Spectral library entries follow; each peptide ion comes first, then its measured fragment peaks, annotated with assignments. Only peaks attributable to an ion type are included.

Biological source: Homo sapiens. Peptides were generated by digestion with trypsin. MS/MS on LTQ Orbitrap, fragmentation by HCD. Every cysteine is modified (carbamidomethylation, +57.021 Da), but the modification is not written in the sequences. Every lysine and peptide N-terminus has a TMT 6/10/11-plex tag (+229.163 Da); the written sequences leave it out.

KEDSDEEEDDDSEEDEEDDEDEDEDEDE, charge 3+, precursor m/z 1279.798
	(148.060, 15) (y1)
	(199.071, 8) (int SE-H2O)
	(217.081, 23) (int SE)
	(230.169, 14) (intact tag)
	(245.076, 77) (y2-H2O)
	(263.087, 30) (y2)
	(342.092, 9) (int EDD-H2O)
	(360.104, 51) (int EDD)
	(374.118, 9) (y3-H2O)
	(416.251, 34) (b3^2)
	(461.151, 6) (int SDEE)
	(489.143, 30) (y4-H2O)
	(517.281, 67) (b5^2)
	(581.800, 23) (b6^2)
	(587.427, 7) (b1)
	(646.322, 41) (b7^2)
	(710.843, 22) (b8^2)
	(716.470, 6) (b2)
	(733.213, 8) (y6-H2O)
	(768.358, 58) (b9^2)
	(825.871, 44) (b10^2)
	(831.497, 31) (b3)
	(874.384, 7) (b11-H2O^2)
	(883.382, 100) (b11^2)
	(917.894, 15) (b12-H2O^2)
	(926.895, 9) (b12^2)
	(982.416, 22) (b13-H2O^2)
	(991.422, 40) (b13^2)
	(1033.549, 19) (b5)
	(1055.944, 39) (b14^2)
	(1104.948, 6) (b15-NH3^2)
	(1113.454, 52) (b15^2)
	(1162.592, 7) (b6)
	(1177.973, 27) (b16^2)
	(1291.642, 8) (b7)
Estimated probability: 99%

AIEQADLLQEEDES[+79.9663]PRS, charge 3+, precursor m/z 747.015
	(101.070, 4) (imm(Q))
	(102.054, 3) (imm(E))
	(187.071, 9) (int AD)
	(230.169, 9) (intact tag)
	(245.076, 4) (int ED)
	(258.108, 8) (int EQ)
	(301.206, 4) (b1)
	(359.203, 38) (y3)
	(414.290, 17) (b2)
	(428.224, 10) (y4-H3PO4)
	(543.334, 23) (b3)
	(557.267, 17) (y5-H3PO4)
	(671.392, 18) (b4)
	(672.294, 12) (y6-H3PO4)
	(742.430, 7) (b5)
	(801.336, 11) (y7-H3PO4)
	(857.454, 100) (b6)
	(930.376, 22) (y8-H3PO4)
	(970.540, 38) (b7)
	(1028.354, 4) (y8)
	(1058.439, 11) (y9-H3PO4)
	(1083.619, 11) (b8)
	(1139.381, 4) (y9-NH3)
Estimated probability: 99%

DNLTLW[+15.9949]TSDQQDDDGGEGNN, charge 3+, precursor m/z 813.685
	(101.070, 6) (imm(Q))
	(102.055, 18) (imm(E))
	(133.060, 35) (y1)
	(172.071, 11) (int GN)
	(187.071, 20) (int GE)
	(215.138, 5) (int LT)
	(228.134, 5) (int NL)
	(230.077, 23) (y2-NH3)
	(230.170, 42) (intact tag)
	(244.092, 23) (int DQ)
	(247.103, 10) (y2)
	(287.098, 12) (y3-NH3)
	(304.126, 9) (y3)
	(345.197, 10) (b1)
	(459.239, 26) (b2)
	(544.328, 19) (a3)
	(572.322, 53) (b3)
	(645.378, 8) (a4)
	(655.359, 35) (b4-H2O)
	(673.370, 100) (b4)
	(758.459, 11) (a5)
	(768.446, 11) (b5-H2O)
	(786.454, 85) (b5)
	(970.519, 13) (b6-H2O)
	(988.526, 32) (b6)
	(1089.574, 5) (b7)
Estimated probability: 90%